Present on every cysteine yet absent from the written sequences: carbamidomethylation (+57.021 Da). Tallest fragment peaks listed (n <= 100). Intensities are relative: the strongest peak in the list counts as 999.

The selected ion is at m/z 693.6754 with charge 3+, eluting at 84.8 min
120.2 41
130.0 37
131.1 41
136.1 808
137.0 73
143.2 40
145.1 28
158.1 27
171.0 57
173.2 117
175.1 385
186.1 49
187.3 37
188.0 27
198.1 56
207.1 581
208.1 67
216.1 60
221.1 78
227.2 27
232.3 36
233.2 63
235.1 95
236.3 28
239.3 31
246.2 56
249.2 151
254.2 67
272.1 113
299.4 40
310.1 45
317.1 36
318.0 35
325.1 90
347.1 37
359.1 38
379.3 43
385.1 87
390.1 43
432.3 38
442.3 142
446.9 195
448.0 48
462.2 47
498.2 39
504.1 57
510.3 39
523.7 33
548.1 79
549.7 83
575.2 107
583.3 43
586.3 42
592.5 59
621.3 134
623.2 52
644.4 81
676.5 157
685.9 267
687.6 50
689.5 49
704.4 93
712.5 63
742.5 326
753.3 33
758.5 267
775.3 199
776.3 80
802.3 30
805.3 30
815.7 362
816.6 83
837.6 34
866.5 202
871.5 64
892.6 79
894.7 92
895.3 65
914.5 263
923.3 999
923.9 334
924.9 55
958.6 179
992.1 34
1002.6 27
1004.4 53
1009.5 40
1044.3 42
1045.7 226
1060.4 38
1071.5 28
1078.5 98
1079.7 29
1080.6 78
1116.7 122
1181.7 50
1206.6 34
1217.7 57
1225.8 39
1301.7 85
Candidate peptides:
- AYGGTFLQFSDYMRPAVR | almost certain
Modifications: none; Molecular formula: C95H139N25O26S; Mass error: -0.0 ppm; Share of listed intensity explained: 38%; Bond coverage: 7 of 17; Source protein: Transketolase (tkt, A0QWY0); Residues: 459-476; Taxon: Mycolicibacterium smegmatis
Explained peaks: imm(F) = 120.2, imm(Y) = 136.1, y3++ = 173.2, y1 = 175.1, a2 = 207.1, b2 = 235.1, b5-H2O = 432.3, y4 = 442.3, y7++ = 446.9, y10++ = 621.3, y13++ = 815.7, y7 = 892.6, y15++ or b16-H2O++ = 894.7, y16++ = 923.3

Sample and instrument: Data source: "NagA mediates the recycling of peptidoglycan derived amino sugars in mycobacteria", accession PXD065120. The sample material stems from Mycolicibacterium smegmatis. Sample conditions: material: whole cells; medium: Middlebrook 7H9; time: mid-exponential phase (OD600 0.8); genotype: wild type. The proteins had been digested by trypsin. The measurements were made on Orbitrap Fusion. Fragment tolerance: 0.5 m/z.